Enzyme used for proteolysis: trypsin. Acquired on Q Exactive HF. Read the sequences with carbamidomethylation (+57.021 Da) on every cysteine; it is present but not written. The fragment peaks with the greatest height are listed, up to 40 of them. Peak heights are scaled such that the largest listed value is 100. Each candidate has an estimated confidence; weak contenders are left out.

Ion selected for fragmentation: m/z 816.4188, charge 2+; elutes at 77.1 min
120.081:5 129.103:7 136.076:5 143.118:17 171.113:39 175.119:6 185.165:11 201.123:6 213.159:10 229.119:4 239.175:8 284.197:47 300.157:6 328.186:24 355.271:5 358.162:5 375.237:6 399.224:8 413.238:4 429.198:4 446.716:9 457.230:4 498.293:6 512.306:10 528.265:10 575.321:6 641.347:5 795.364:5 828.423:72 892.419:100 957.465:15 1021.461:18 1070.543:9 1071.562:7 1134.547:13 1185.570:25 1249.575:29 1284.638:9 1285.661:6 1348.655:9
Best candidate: AVLVDLEPGTM[+31.9898]EAVR (0.85)
Modified residues: dioxidation on M11
Chemical formula: C69H118N18O25S
Calculated monoisotopic mass: 1630.8236 Da
Intensity explained: 62%
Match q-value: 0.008
Neutral mass: 1630.823 Da
Marked peaks: 892.419 is y8; 284.197 is b3; 171.113 is b2; 1249.575 is y11; 328.186 is internal LVD; 1021.461 is y9; 143.118 is a2; 1134.547 is y10; 185.165 is internal VL-CO; 213.159 is internal VL; 1348.655 is y12; 446.716 is y8 2+; 175.119 is y1; 300.157 is internal EAV; 201.123 is internal DL-CO; 498.293 is b5; 795.364 is y7; 358.162 is internal DLE; 457.230 is internal VDLE; 229.119 is internal DL